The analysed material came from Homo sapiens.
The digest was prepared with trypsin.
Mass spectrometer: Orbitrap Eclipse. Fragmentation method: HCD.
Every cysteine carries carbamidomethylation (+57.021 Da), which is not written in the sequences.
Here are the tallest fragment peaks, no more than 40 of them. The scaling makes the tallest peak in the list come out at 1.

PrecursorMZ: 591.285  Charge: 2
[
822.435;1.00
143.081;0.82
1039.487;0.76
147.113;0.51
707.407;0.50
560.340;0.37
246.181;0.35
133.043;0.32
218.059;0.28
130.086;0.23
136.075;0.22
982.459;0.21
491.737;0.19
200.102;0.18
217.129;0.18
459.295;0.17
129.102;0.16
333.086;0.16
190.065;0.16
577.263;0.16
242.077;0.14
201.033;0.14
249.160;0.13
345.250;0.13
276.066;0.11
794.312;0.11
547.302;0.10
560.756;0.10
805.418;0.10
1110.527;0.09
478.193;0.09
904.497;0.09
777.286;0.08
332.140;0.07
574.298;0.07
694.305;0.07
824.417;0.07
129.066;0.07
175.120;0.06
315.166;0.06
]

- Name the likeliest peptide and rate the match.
  AAGCDFTNVVK
Probability correct: 99%

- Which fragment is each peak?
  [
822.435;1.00 [y(7)]
143.081;0.82 [b(2)]
1039.487;0.76 [y(9)]
147.113;0.51 [y(1)]
707.407;0.50 [y(6)]
560.340;0.37 [y(5)]
246.181;0.35 [y(2)]
133.043;0.32 [immonium C(cam)]
218.059;0.28 [int(GC)]
130.086;0.23 [y(1)-NH3]
136.075;0.22 [?]
982.459;0.21 [y(8)]
491.737;0.19 [y(8)++]
200.102;0.18 [b(3)]
217.129;0.18 [?]
459.295;0.17 [y(4)]
129.102;0.16 [y(1)-H2O]
333.086;0.16 [int(GCD)]
190.065;0.16 [int(GC-CO)]
577.263;0.16 [?]
242.077;0.14 [?]
201.033;0.14 [?]
249.160;0.13 [?]
345.250;0.13 [y(3)]
276.066;0.11 [int(CD)]
794.312;0.11 [?]
547.302;0.10 [?]
560.756;0.10 [?]
805.418;0.10 [?]
1110.527;0.09 [y(10)]
478.193;0.09 [int(DFTN)]
904.497;0.09 [?]
777.286;0.08 [?]
332.140;0.07 [?]
574.298;0.07 [?]
694.305;0.07 [?]
824.417;0.07 [?]
129.066;0.07 [int(AG)]
175.120;0.06 [?]
315.166;0.06 [int(TNV)]
]

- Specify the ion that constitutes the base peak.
  m/z 822.435 is assigned as y(7), that is, the last 7 residues (DFTNVVK), charge 1+.

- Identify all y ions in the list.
  y1, y2, y3, y4, y5, y6, y7, y8, y9 and y10.